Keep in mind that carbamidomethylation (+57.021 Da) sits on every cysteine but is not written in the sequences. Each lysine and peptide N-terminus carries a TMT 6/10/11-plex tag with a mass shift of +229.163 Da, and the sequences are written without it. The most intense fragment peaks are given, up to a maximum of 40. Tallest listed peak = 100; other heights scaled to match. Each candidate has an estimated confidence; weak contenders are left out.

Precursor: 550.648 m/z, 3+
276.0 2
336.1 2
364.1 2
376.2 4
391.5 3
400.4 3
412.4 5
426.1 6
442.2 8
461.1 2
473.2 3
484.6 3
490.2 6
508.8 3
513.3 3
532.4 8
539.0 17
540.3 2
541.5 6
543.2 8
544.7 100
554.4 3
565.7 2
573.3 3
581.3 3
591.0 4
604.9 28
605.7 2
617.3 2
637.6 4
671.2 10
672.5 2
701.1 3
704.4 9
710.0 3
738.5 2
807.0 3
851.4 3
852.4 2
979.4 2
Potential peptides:
1. FVDIFQQTPLGR 0.99
Chemical formula: C74[13C]4H121N18[15N]O20
Theoretical neutral mass: 1648.9140 Da
Backbone bonds with an ion: 6 of 11
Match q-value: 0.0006
Taxon: Homo sapiens
Stretches of unproven order: F1-I4, P9-L10, G11-R12
Fragment assignments:
m/z 544.7: p-H2O+++
m/z 604.9: b8++
m/z 671.2: y6
m/z 704.4: b4
m/z 442.2: y4
m/z 543.2: y5
m/z 490.2: b6++
m/z 851.4: b5
m/z 710.0: b10++
m/z 573.3: b3-H2O
m/z 554.4: b7++
m/z 852.4: b5 iso1
m/z 336.1: y6++
m/z 979.4: b6

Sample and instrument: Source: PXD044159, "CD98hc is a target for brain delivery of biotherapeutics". Species: Homo sapiens. Enzyme: trypsin. Instrument: Orbitrap Fusion (fragmentation by CID). Fragments were measured at unit resolution, so match them within 0.5 m/z.